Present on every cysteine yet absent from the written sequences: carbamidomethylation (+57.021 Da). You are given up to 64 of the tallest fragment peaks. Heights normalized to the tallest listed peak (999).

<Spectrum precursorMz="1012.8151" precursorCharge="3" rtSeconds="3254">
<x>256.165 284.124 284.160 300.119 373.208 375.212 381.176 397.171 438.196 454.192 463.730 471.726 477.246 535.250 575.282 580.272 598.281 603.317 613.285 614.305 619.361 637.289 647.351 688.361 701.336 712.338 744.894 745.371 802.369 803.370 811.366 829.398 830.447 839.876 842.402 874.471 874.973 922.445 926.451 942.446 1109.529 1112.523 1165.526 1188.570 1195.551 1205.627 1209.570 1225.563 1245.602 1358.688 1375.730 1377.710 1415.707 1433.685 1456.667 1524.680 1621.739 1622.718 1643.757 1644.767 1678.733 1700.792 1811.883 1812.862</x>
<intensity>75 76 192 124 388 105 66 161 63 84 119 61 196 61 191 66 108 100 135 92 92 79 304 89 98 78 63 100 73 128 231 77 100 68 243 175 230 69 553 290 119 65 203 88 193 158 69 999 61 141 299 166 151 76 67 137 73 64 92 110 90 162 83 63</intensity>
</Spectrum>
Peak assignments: [(1225.563, "y13"), (926.451, "y10"), (647.351, "b8"), (811.366, "y17(2+)"), (477.246, "int PGPPGA"), (1195.551, "y25(2+)"), (397.171, "int PP(+15.99)GE"), (1415.707, "b16"), (1358.688, "b15"), (1524.680, "y16"), (613.285, "y13(2+)"), (300.119, "int P(+15.99)GE"), (463.730, "y10(2+)"), (701.336, "y7"), (614.305, "y6"), (1678.733, "y18"), (454.192, "int P(+15.99)GEPG"), (1811.883, "b20"), (829.398, "y9"), (284.124, "int GEP"), (802.369, "y17-H2O(2+)"), (1621.739, "y17"), (839.876, "y18(2+)"), (1112.523, "y12")]
Likeliest peptide: GLPGPPGAPGPQGFQGPP(+15.99)GEP(+15.99)GEPGASGPMGPR
Reliability: doubtful
Precursor neutral mass: 3035.423 Da

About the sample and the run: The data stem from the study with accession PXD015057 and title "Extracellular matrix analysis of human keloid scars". The sample was prepared from Homo sapiens. The peptides come from proteins digested with trypsin. The instrument in this experiment was Q Exactive.